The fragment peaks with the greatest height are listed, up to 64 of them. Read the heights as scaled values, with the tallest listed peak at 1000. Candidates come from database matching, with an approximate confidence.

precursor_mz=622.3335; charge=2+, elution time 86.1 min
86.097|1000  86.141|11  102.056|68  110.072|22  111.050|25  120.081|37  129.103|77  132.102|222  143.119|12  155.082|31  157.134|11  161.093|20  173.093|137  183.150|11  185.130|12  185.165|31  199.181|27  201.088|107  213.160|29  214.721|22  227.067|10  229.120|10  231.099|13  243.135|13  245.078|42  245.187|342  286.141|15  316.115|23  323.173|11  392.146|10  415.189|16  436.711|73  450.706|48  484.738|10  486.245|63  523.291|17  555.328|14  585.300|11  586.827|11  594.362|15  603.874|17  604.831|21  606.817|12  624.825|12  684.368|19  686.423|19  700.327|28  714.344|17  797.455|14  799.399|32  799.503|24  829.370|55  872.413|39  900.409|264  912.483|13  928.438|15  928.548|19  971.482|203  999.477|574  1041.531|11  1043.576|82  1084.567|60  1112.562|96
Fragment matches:
  132.102 y1 +L
  245.187 y2 +L
  686.423 y6
  799.503 y7 +L
  928.548 y8 +E
  1043.576 y9 +D
  201.088 b2 +AE
  316.115 b3 +D
  714.344 b6 +ELR
  829.370 b7 +D
  415.189 b7++
  900.409 b8 +A
  450.706 b8++
  999.477 b9 +V
  1112.562 b10 +L
  173.093 a2
  872.413 a8
  971.482 a9
  1084.567 a10
  185.165 int. VL-CO
  213.160 int. VL
  227.067 int. ED-H2O
  243.135 int. EL
  245.078 int. ED
  286.141 int. DAV
  86.097 imm L/I
  102.056 imm E
Candidates, best first:
#1 AEDELRDAVLL (confident)
Modifications: none
Chemical formula: C53H90N14O20
Monoisotopic mass: 1242.6456 Da
Error: +5.5 ppm
Intensity explained: 82%
Cleavages seen: 9 of 10
Precursor neutral mass: 1242.652 Da

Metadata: Sample organism: Homo sapiens. The sample: strain: HAP1; material: cultured cells; extract: HLA class I immunopeptides (W6/32 immunoprecipitation). Which protease was used? None; the peptides were measured undigested. Instrument = Q Exactive HF; fragmentation = HCD.